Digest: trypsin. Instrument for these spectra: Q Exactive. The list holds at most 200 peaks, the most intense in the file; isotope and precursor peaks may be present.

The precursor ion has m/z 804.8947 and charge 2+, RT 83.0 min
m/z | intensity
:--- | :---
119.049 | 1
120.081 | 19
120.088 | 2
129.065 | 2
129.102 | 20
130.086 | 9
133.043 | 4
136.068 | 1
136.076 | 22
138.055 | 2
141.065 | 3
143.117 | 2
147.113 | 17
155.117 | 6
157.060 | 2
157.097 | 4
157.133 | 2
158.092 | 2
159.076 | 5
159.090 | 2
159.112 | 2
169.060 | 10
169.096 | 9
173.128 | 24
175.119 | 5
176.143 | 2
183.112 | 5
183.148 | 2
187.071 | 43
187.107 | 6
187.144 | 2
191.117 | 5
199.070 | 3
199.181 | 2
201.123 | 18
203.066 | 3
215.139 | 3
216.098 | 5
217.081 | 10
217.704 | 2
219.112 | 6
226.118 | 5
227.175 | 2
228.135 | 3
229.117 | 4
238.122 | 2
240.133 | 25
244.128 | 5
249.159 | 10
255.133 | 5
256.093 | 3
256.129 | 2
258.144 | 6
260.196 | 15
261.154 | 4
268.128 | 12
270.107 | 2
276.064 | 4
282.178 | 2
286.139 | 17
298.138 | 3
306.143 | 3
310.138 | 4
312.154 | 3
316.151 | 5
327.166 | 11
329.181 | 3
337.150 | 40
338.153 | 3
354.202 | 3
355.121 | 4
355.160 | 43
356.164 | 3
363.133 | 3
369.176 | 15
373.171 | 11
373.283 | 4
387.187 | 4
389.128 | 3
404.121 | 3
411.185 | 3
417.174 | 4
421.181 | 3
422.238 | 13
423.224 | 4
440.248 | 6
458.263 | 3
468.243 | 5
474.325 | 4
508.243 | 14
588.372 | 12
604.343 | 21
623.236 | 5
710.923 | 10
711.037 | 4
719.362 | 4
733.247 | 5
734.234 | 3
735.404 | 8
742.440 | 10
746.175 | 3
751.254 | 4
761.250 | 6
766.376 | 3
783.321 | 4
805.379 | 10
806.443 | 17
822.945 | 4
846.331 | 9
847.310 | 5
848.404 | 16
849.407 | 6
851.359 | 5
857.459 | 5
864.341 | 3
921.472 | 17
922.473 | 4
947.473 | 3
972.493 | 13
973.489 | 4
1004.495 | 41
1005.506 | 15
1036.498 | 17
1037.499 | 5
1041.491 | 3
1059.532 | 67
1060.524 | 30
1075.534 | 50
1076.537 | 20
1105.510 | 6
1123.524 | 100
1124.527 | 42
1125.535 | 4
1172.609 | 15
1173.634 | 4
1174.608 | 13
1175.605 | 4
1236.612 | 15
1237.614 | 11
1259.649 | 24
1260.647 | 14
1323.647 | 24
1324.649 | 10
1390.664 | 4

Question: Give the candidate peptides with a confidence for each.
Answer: EGVSISDDAM(+15.99)NTLIK - secure

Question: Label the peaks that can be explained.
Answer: y10 1123.524; y10-CH4SO 1059.532; b4-H2O 355.160; b2 187.071; y10 iso1 1124.527; y12-CH4SO 1259.649; y12 1323.647; y1-H2O 129.102; y1 147.113; y8 921.472; y9 1036.498; b3 286.139; y11-CH4SO 1172.609; y2 260.196; y11 1236.612; y12-CH4SO iso1 1260.647; y9-CH4SO 972.493; y5 588.372; b3-H2O 268.128; b4 373.171; y11 iso1 1237.614; b2-H2O 169.060; y12 iso1 1324.649; y7-CH4SO 742.440; y1-NH3 130.086; y6 735.404; a3 258.144; y10-H2O 1105.510; int GVS-H2O 226.118; int GVS 244.128; y9 iso1 1037.499; int ISD 316.151; a2 159.076; b5-H2O 468.243; y8 iso1 922.473; y3 373.283; y4 474.325; y10 iso2 1125.535; y9-CH4SO iso1 973.489; int SDDA 389.128; int ISD-H2O 298.138; int M(+15.99)NT 363.133; int NTL 329.181; b4-H2O iso1 356.164